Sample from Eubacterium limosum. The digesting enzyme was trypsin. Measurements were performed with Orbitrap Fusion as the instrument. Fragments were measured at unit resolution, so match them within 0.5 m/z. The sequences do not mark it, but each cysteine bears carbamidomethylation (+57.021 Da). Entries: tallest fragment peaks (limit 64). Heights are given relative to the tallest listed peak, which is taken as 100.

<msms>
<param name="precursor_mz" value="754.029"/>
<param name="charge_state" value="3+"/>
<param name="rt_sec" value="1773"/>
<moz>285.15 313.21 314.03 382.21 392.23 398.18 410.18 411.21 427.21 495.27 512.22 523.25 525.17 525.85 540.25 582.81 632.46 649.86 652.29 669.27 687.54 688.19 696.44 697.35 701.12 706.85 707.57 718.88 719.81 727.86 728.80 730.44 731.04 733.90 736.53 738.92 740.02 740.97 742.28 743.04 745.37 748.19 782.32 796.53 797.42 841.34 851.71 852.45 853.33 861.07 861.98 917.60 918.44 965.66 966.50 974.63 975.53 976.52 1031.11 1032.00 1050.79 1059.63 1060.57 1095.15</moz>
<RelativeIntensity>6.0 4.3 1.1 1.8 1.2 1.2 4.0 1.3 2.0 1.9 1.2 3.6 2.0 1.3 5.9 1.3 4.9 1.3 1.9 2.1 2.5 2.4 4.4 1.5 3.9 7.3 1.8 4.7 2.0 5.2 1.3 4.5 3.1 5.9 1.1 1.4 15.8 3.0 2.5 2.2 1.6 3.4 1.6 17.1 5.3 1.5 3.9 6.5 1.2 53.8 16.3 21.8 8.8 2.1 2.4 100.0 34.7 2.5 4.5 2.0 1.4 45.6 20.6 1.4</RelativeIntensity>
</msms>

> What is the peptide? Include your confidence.
AAGINIELSQVDHAGYNDMNK
Confidence: 0.99
Other candidates: none

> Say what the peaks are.
974.63 -> y_17++ | 861.07 -> y_15++ | 1059.63 -> y_19++ | 917.60 -> y_16++ | 796.53 -> y_14++ | 740.02 -> y_13++ | 540.25 -> b_6 | 632.46 -> y_11++ | 1031.11 -> y_18++ | 696.44 -> y_12++ | 313.21 -> b_4 | 410.18 -> b_5-NH3 | 523.25 -> b_6-NH3 | 748.19 -> precursor-H2O+++ | 669.27 -> b_7 | 411.21 -> b_5-NH3 isotope

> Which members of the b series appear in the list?
b4, b6 and b7.

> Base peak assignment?
For m/z 974.63, the assignment is y_17++: the last 17 residues (NIELSQVDHAGYNDMNK), charge 2+.

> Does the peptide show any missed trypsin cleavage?
Missed sites: 0.

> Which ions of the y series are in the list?
y11, y12, y13, y14, y15, y16, y17, y18 and y19.